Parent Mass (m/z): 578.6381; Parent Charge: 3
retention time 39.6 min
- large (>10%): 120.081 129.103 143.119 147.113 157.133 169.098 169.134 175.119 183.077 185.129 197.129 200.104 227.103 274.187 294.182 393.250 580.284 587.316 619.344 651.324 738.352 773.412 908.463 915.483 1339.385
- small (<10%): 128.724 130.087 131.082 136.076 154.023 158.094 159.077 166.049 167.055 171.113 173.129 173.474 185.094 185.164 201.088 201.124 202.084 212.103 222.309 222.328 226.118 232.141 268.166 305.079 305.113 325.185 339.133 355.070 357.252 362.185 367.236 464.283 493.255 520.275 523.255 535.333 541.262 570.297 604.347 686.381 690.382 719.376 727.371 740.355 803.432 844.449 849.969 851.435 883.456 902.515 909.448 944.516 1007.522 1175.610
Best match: IAEGSTPAVGISASNFGR - 90%
Modifications: none; Monoisotopic mass: 1732.8744 Da; Matched intensity: 40%; Organism: Sordaria macrospora; Order not shown by the fragments: I1-A2, E3-T6, P7-A8, N15-F16
Identified fragments: 738.35 [y7+]; 120.08 [Imm-F]; 908.46 [y9+]; 580.28 [y5+]; 185.13 [b2+]; 651.32 [y6+]; 157.13 [a2+]; 175.12 [y1+]; 268.17 [int. PAV]; 851.44 [y8+]; 883.46 [b10+]; 1007.52 [y10+]; 158.09 [y1-NH3+]; 1175.61 [y12+]; 232.14 [y2+]; 493.26 [y4+]; 727.37 [b8+]; 362.19 [y3-NH3+]; 325.19 [int. PAVG]; 541.26 [b6-H2O+]

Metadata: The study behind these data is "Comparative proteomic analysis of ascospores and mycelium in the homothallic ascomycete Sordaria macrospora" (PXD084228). Organism of origin: Sordaria macrospora. The study compares the proteomes of wild-type Sordaria macrospora sexual spores (ascospores) and vegetative mycelium to understand spore stress resistance. Three biological replicates per stage were analysed by label-free quantitative LC-MS after gel fractionation of each sample. Experimental condition: genotype: wild type; medium: SWG medium. The protease used was trypsin. Fragmentation: HCD; instrument: Q Exactive HF.